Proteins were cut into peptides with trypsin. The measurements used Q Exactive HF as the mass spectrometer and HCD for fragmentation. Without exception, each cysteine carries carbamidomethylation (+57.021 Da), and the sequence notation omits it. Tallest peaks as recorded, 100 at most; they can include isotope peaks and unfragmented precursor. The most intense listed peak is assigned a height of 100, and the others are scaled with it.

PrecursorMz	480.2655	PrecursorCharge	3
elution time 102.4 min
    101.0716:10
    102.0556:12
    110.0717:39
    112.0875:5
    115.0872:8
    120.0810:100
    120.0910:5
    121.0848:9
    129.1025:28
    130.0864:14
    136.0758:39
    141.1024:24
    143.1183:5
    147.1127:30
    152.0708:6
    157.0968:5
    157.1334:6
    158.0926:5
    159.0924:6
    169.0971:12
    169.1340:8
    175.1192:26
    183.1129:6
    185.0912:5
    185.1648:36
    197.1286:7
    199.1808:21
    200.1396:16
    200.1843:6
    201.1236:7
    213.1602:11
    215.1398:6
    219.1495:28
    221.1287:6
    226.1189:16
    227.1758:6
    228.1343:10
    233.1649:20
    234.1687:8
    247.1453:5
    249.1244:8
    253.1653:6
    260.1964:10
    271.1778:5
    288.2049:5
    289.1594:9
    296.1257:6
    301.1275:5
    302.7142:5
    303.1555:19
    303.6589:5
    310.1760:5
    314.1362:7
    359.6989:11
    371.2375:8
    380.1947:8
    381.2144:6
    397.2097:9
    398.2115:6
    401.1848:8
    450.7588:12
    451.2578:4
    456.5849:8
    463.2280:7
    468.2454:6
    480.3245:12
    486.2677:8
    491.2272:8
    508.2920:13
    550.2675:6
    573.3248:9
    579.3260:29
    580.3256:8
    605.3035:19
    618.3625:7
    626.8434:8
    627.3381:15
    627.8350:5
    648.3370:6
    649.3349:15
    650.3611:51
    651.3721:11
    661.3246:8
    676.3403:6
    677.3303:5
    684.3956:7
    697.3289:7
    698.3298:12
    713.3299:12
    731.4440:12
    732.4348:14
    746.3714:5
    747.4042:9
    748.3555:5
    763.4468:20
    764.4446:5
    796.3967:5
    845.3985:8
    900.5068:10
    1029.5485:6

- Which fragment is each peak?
  175.12 y1 +R; 288.20 y2 +L; 508.29 y4 +GY; 579.33 y5 +A; 650.36 y6 +A; 763.45 y7 +L; 900.51 y8 +H; 450.76 y8++; 1029.55 y9 +E; 456.58 y12+++ +PQL; 169.10 b2 +AP; 676.34 b6; 158.09 y1-NH3; 271.18 y2-NH3; 626.84 y11-H2O++; 627.34 y11-NH3++; 141.10 a2; 380.19 LEH internal; 468.25 PQLE internal; 605.30 PQLEH internal; 101.07 imm(Q); 102.06 imm(E); 110.07 imm(H); 112.09 imm(R-NH3); 136.08 imm(Y); 451.26 y8++ 13C; 580.33 y5 13C; 627.84 y11-NH3++ 13C; 764.44 y7 13C

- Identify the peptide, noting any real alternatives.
  APQLEHLAAGYLR
Probability: 99%